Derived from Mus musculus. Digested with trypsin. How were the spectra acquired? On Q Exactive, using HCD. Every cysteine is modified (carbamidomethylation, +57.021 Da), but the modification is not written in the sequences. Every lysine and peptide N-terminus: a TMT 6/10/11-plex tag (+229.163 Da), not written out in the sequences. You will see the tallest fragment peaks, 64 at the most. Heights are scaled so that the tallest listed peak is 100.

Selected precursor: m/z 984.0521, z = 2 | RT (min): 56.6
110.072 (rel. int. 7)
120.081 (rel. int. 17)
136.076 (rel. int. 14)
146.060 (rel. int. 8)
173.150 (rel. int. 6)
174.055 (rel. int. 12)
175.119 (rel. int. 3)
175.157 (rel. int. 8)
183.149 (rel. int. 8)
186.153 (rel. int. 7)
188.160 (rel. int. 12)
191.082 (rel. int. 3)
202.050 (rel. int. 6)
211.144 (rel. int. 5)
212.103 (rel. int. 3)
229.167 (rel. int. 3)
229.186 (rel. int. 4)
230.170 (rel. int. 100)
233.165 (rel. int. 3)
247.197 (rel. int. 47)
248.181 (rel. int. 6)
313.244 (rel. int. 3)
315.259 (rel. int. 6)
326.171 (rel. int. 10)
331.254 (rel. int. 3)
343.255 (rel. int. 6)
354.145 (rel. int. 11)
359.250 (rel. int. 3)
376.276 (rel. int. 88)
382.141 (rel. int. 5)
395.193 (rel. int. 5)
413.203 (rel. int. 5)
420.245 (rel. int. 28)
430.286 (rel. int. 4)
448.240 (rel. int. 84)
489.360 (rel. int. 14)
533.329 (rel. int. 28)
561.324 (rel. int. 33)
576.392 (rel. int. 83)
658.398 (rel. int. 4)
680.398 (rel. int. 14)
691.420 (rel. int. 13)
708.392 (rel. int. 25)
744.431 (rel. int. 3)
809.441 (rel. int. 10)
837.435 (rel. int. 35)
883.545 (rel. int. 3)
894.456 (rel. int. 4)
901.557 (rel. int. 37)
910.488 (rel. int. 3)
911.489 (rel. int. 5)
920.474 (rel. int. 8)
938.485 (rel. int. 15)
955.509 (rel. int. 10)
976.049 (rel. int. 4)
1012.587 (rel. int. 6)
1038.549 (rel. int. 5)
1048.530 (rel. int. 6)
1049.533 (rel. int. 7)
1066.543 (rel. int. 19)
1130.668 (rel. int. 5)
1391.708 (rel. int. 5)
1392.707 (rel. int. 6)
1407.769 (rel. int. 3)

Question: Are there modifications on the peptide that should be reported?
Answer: Affirmative: dioxidation on W1.

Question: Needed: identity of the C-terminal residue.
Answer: K (lysine).

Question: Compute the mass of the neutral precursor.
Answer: Neutral mass: 1966.090 Da; formula: (m/z − 1.00728) × 2.

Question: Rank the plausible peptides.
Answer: W(diox)LFETQPLDSIK
ID confidence: good, 90%

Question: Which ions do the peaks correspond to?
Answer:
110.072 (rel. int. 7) none
120.081 (rel. int. 17) Imm-F
136.076 (rel. int. 14) none
146.060 (rel. int. 8) none
173.150 (rel. int. 6) none
174.055 (rel. int. 12) none
175.119 (rel. int. 3) none
175.157 (rel. int. 8) none
183.149 (rel. int. 8) int PL-CO
186.153 (rel. int. 7) none
188.160 (rel. int. 12) none
191.082 (rel. int. 3) none
202.050 (rel. int. 6) none
211.144 (rel. int. 5) int PL
212.103 (rel. int. 3) none
229.167 (rel. int. 3) none
229.186 (rel. int. 4) none
230.170 (rel. int. 100) tag ion
233.165 (rel. int. 3) none
247.197 (rel. int. 47) none
248.181 (rel. int. 6) none
313.244 (rel. int. 3) none
315.259 (rel. int. 6) none
326.171 (rel. int. 10) int PLD
331.254 (rel. int. 3) none
343.255 (rel. int. 6) none
354.145 (rel. int. 11) none
359.250 (rel. int. 3) y_1-NH3+
376.276 (rel. int. 88) y_1+
382.141 (rel. int. 5) none
395.193 (rel. int. 5) none
413.203 (rel. int. 5) int PLDS
420.245 (rel. int. 28) a_1+
430.286 (rel. int. 4) none
448.240 (rel. int. 84) b_1+
489.360 (rel. int. 14) y_2+
533.329 (rel. int. 28) a_2+
561.324 (rel. int. 33) b_2+
576.392 (rel. int. 83) y_3+
658.398 (rel. int. 4) none
680.398 (rel. int. 14) a_3+
691.420 (rel. int. 13) y_4+
708.392 (rel. int. 25) b_3+
744.431 (rel. int. 3) none
809.441 (rel. int. 10) a_4+
837.435 (rel. int. 35) b_4+
883.545 (rel. int. 3) y_6-H2O+
894.456 (rel. int. 4) none
901.557 (rel. int. 37) y_6+
910.488 (rel. int. 3) a_5+
911.489 (rel. int. 5) none
920.474 (rel. int. 8) b_5-H2O+
938.485 (rel. int. 15) b_5+
955.509 (rel. int. 10) none
976.049 (rel. int. 4) none
1012.587 (rel. int. 6) y_7-NH3+
1038.549 (rel. int. 5) a_6+
1048.530 (rel. int. 6) b_6-H2O+
1049.533 (rel. int. 7) b_6-H2O+ 13C
1066.543 (rel. int. 19) b_6+
1130.668 (rel. int. 5) y_8+
1391.708 (rel. int. 5) b_9+
1392.707 (rel. int. 6) b_9+ 13C
1407.769 (rel. int. 3) none